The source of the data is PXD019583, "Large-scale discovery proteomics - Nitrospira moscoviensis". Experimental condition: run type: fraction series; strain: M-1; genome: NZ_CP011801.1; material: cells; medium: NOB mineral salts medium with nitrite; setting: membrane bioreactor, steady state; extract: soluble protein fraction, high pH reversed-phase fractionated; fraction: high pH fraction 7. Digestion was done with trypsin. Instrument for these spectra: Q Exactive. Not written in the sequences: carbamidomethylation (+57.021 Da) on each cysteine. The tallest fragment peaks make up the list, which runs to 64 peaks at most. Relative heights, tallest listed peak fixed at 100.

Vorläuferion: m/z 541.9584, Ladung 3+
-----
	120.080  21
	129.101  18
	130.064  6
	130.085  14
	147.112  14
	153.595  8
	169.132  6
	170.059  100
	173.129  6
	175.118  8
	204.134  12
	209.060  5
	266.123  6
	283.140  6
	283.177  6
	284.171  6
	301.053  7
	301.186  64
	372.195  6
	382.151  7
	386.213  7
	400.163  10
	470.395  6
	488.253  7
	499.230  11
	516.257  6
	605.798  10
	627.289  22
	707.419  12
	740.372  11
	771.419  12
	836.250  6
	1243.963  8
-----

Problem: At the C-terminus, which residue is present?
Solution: K = lysine.

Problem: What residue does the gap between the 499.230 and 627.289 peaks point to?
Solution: Delta = 128.059; match: glutamine (Q) (residue mass 128.059).

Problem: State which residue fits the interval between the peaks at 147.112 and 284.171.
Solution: Observed difference: 137.059. Matching residue: histidine (H). Residue mass: 137.059.

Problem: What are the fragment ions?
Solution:
m/z 147.112: y1 +K
m/z 284.171: y2 +H
m/z 771.419: y7
m/z 386.213: y7++
m/z 400.163: b3 +HFD
m/z 499.230: b4 +V
m/z 627.289: b5 +Q
m/z 740.372: b6 +L
m/z 129.101: y1-H2O
m/z 130.085: y1-NH3
m/z 707.419: y7-CH4SO
m/z 382.151: b3-H2O
m/z 605.798: b11-NH3++
m/z 120.080: imm. F

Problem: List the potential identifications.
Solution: HFDVQLIGGM(ox)ILHK 99%

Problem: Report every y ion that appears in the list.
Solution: y1, y2 and y7.